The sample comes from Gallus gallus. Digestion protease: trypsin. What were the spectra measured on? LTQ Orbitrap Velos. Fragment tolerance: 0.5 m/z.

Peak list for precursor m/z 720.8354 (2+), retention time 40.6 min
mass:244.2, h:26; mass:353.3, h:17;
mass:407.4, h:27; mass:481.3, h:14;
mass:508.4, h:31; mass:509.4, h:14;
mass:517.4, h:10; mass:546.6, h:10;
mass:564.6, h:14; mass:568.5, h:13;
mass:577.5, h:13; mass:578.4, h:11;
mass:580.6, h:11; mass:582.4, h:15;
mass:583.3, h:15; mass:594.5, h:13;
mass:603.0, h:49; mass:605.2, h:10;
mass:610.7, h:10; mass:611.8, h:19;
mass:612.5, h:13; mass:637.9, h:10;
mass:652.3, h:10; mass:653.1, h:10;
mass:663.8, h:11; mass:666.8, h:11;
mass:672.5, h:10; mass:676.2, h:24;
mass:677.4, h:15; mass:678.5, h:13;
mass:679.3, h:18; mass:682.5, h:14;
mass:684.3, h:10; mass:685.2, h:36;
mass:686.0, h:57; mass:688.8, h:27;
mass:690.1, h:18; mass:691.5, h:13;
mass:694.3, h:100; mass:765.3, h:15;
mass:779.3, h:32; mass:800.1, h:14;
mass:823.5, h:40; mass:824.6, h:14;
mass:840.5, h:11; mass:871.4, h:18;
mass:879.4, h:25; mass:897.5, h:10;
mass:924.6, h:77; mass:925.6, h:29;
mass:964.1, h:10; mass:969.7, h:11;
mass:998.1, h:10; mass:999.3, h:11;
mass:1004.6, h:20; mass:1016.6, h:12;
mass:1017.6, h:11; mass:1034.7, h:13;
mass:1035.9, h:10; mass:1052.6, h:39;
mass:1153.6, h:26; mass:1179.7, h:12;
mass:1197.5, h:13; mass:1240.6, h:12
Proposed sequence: EASTQTEWTYPK - 0.99
Chemical formula: C64H93N15O23 | Error: -0.4 ppm | Backbone bonds with an ion: 9 of 11 | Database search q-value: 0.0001 | Neutral mass: 1439.656 Da | Stretches of unproven order: E1-A2, P11-K12
Ions assigned: y2 244.2, y3 407.4, y4 508.4, y5 694.3, y6 823.5, y7 924.6, y8 1052.6, y9 1153.6, y9++ 577.5, y10 1240.6, b5 517.4, b10 1197.5, b9-H2O 1016.6, b10-H2O 1179.7, b9 or y8-H2O 1034.7, y6 isotope 824.6, y7 isotope 925.6